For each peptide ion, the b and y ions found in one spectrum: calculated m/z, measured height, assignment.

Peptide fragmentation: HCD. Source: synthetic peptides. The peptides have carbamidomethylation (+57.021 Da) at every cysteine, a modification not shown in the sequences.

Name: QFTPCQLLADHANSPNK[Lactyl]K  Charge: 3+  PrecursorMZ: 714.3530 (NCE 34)
147.11 67 y1
276.13 98 b2
347.23 61 y2
377.18 54 b3
461.27 10 y3
484.25 45 y8^2+
541.76 9 y9^2+
558.32 100 y4
577.28 26 y10^2+
633.83 38 y11^2+
645.36 57 y5
690.37 31 y12^2+
754.40 15 y13^2+
759.40 61 y6
830.44 82 y7
967.50 66 y8
1082.52 53 y9
1153.56 89 y10
1266.64 50 y11
1379.73 27 y12
1507.79 9 y13

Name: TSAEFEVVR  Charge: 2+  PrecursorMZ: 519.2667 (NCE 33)
175.12 30 y1
189.09 28 b2
260.12 6 b3
274.19 13 y2
325.19 1 y5^2+
373.26 21 y3
389.17 5 b4
502.30 34 y4
649.37 100 y5
778.41 63 y6
849.45 99 y7
936.48 22 y8

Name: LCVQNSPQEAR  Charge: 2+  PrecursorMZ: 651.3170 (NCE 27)
175.12 8 y1
246.16 14 y2
274.12 100 b2
373.19 26 b3
375.20 7 y3
465.23 4 y8^2+
501.25 10 b4
503.26 2 y4
514.76 8 y9^2+
594.77 16 y10^2+
600.31 58 y5
615.29 7 b5
687.34 37 y6
702.32 7 b6
801.38 52 y7
929.44 53 y8
1028.51 57 y9
1056.48 1 b9
1188.54 2 y10

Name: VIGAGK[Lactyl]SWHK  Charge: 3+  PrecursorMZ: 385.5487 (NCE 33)
147.11 38 y1
213.16 25 b2
270.18 3 b3
279.15 2 y4^2+
284.17 100 y2
379.20 16 y5^2+
407.71 43 y6^2+
436.24 3 b8^2+
443.23 20 y7^2+
470.25 28 y3
471.74 14 y8^2+
557.28 80 y4
757.40 17 y5
814.42 84 y6
885.46 11 y7
942.48 35 y8

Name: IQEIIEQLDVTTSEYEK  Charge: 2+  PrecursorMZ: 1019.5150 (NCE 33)
147.11 14 y1
242.15 57 b2
276.16 5 y2
371.19 100 b3
439.22 12 y3
484.28 30 b4
568.26 8 y4
597.36 6 b5
655.29 13 y5
726.40 5 b6
756.34 17 y6
854.46 3 b7
857.39 29 y7
956.46 18 y8
1071.48 30 y9
1184.57 21 y10
1312.63 13 y11
1441.67 28 y12
1554.75 19 y13
1667.84 6 y14
1796.88 22 y15

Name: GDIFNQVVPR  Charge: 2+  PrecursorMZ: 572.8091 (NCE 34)
173.06 7 b2
175.12 44 y1
272.17 100 y2
286.14 31 b3
371.24 48 y3
433.21 4 b4
470.31 53 y4
544.30 3 y9^2+
547.25 3 b5
598.37 37 y5
675.31 3 b6
712.41 88 y6
859.48 84 y7
972.56 10 y8

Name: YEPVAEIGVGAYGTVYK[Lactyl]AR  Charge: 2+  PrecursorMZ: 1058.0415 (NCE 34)
175.12 88 y1
246.16 15 y2
293.11 32 b2
560.27 11 b5
609.34 13 y4
866.47 19 y7
1029.54 27 y8
1100.57 35 y9
1157.59 100 y10
1426.77 30 y13
1555.81 16 y14

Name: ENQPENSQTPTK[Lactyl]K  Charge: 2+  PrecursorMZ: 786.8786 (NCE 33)
147.11 12 y1
244.09 20 b2
347.23 12 y2
372.15 14 b3
448.28 7 y3
545.33 71 y4
601.31 18 y10^2+
646.38 24 y5
774.44 4 y6
861.47 15 y7
975.51 18 y8
1104.55 7 y9
1201.61 100 y10

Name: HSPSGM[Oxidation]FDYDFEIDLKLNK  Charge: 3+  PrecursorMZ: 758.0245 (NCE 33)
147.11 23 y1
225.10 100 b2
261.16 35 y2
307.12 20 b6^2+
308.21 4 y5^2+
365.73 2 y6^2+
374.24 34 y3
409.18 8 b4
422.27 14 y7^2+
438.17 19 b8^2+
466.20 25 b5
486.79 4 y8^2+
502.33 41 y4
519.70 4 b9^2+
560.32 14 y9^2+
577.22 4 b10^2+
613.24 65 b6
615.42 41 y5
699.37 3 y11^2+
730.45 64 y6
760.31 17 b7
843.53 64 y7
875.34 62 b8
972.57 38 y8
1024.49 14 y17^2+
1119.64 27 y9
1153.43 47 b10
1234.67 21 y10
1300.49 9 b11
1397.73 9 y11
1429.54 10 b12